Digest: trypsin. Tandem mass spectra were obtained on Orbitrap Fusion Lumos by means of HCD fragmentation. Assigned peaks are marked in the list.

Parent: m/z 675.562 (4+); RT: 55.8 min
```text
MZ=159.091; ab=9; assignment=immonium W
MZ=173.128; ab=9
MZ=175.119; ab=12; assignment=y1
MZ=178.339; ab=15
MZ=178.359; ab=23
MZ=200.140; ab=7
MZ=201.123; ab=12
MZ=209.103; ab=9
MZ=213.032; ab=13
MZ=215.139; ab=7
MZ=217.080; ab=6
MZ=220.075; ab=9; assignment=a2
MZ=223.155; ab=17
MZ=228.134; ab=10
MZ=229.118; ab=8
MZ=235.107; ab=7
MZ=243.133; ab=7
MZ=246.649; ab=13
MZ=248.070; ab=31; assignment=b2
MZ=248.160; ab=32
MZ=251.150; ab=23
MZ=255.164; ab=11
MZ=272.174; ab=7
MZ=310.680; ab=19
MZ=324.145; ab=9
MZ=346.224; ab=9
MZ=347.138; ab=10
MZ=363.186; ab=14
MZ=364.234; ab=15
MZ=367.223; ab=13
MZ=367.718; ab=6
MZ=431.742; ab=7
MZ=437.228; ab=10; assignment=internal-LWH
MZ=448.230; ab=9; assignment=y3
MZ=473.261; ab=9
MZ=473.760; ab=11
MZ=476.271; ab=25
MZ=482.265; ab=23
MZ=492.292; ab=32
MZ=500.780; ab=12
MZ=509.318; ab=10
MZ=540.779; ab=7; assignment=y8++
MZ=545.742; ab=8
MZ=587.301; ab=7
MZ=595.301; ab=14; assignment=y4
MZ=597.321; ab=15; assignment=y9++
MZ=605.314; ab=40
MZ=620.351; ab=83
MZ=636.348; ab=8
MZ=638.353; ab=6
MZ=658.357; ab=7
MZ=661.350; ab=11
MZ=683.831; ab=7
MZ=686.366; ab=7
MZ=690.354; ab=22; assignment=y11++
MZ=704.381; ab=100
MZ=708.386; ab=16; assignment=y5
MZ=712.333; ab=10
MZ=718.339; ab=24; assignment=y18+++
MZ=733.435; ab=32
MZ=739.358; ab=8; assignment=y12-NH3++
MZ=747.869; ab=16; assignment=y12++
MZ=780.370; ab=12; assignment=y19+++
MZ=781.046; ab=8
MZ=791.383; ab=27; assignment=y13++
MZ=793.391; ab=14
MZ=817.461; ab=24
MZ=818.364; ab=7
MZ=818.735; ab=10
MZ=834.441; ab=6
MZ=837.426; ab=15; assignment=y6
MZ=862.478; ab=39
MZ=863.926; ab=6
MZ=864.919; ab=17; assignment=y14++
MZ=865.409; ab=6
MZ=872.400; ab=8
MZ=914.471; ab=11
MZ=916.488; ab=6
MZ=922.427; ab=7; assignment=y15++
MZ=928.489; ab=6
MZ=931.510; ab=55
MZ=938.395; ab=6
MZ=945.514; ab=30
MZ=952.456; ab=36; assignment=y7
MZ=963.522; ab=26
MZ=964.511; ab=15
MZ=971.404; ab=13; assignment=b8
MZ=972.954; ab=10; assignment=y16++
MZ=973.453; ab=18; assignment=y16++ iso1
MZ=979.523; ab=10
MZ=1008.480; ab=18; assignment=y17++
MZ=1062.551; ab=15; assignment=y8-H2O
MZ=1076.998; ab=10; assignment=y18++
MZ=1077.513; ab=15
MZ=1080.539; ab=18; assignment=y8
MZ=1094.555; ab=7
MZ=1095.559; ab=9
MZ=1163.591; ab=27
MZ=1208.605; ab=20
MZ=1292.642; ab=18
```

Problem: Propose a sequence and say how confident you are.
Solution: SC[Carbamidomethyl]LWHATDFSDGELKDELFC[Carbamidomethyl]IR
Confidence in the match: almost certain
Probable second peptide in the scan: HILQQLETMNIVELDTK/3 at m/z 675.70, with 248.16 y2, 251.15 b2, 363.19 y3, 364.23 b3, 476.27 y4, 492.29 b4, 605.31 y5, 620.35 b5, 704.38 y6, 733.44 b6, 817.46 y7, 862.48 b7, 931.51 y8, 963.52 b8, 1163.59 y10, 1208.61 b10, 1292.64 y11